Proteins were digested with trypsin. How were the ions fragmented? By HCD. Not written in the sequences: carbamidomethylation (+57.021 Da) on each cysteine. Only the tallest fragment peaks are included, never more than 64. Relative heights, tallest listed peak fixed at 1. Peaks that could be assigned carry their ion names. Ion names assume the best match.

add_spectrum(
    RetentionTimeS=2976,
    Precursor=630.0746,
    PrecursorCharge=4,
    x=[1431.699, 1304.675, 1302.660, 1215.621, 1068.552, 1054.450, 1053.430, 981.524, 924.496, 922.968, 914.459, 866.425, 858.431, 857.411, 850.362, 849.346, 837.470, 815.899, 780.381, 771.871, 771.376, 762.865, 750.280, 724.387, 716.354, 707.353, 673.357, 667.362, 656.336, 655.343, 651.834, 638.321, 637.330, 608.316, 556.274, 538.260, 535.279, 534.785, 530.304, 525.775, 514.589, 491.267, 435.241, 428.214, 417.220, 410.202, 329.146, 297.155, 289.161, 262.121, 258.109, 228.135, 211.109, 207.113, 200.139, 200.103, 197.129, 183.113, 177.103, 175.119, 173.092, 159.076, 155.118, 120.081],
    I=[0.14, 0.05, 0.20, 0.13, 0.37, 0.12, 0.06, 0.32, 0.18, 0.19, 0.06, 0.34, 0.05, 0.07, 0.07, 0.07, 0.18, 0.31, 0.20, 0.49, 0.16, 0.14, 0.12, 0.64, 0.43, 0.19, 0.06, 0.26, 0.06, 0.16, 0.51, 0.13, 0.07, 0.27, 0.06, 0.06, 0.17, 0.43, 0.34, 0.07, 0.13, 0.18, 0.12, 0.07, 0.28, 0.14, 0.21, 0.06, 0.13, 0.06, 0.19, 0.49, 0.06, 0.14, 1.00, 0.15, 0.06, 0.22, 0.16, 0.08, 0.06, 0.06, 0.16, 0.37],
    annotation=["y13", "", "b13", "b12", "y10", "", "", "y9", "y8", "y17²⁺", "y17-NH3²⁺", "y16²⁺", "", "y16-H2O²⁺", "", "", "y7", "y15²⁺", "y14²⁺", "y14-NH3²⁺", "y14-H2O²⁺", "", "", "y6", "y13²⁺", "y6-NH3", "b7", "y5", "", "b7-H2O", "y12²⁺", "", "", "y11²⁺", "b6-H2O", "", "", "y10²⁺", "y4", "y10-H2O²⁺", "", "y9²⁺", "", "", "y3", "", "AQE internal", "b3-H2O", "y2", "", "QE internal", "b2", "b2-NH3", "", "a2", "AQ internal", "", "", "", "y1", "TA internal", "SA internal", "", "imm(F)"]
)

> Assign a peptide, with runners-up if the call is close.
NLSASTVLTAQESFSGSLGHLQNR
ID confidence: near certain

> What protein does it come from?
Dual specificity protein kinase TTK (TTK, P33981), residues 202 to 225.

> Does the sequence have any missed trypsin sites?
The peptide contains none.

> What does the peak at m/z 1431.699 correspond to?
It is y13 at m/z 1431.699: the last 13 residues (ESFSGSLGHLQNR), charge 1+.

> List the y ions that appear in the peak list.
y1, y2, y3, y4, y5, y6, y7, y8, y9, y10, y11, y12, y13, y14, y15, y16 and y17.